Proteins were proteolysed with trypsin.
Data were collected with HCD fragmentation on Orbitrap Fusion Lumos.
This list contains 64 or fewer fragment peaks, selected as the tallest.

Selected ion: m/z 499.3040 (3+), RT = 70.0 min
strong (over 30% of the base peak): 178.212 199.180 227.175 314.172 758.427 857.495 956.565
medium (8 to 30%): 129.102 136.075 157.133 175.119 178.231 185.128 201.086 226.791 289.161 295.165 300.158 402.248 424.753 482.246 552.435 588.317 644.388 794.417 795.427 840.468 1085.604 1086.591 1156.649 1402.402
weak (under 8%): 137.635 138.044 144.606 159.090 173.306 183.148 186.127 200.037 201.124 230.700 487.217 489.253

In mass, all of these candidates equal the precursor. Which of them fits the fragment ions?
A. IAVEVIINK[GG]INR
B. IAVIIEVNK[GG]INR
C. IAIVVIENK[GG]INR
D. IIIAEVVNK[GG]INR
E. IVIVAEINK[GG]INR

D - IIIAEVVNK[GG]INR. Match counts for b and y ions: 6 for A, 7 for B, 6 for C, 10 for D and 5 for E.

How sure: very high, 99%
Interpreted peaks:
ion	m/z
y1 +R	175.12
y2 +N	289.16
y3 +I	402.25
y4 +K[GG]	644.39
y5 +N	758.43
y6 +V	857.50
y7 +V	956.57
y8 +E	1085.60
y9 +A	1156.65
b2 +II	227.18
y6-NH3	840.47
a2	199.18
int IA-CO	157.13
int IA	185.13
int AE	201.09
int AEV	300.16
int IAE	314.17